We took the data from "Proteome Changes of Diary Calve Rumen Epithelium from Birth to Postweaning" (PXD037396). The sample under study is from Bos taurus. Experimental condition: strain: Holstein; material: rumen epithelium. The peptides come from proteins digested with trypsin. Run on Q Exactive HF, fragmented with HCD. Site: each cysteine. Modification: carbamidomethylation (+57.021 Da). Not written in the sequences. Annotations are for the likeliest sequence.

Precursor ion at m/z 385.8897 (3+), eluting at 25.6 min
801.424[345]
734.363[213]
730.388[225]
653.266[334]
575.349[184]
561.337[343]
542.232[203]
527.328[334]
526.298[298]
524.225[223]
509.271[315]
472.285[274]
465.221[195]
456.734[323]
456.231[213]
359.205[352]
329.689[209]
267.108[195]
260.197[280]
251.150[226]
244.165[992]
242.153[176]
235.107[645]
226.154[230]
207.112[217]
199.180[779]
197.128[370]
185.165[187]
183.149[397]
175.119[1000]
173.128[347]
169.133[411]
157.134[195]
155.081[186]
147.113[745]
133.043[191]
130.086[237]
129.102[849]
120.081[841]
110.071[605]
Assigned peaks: 110.071 imm. H; 120.081 imm. F; 129.102 y1-H2O; 130.086 y1-NH3; 147.113 y1; 199.180 a2; 260.197 y2; 456.734 y8-NH3++; 509.271 y4-NH3; 526.298 y4; 730.388 y6; 801.424 y7
Call: LLQAGFHELK (confidence 99%)
Modifications: none
Calculated monoisotopic mass: 1154.6448 Da
Precursor error: +2.1 ppm
Matched intensity: 39%
From protein: Aspartyl aminopeptidase (DNPEP, Q2HJH1)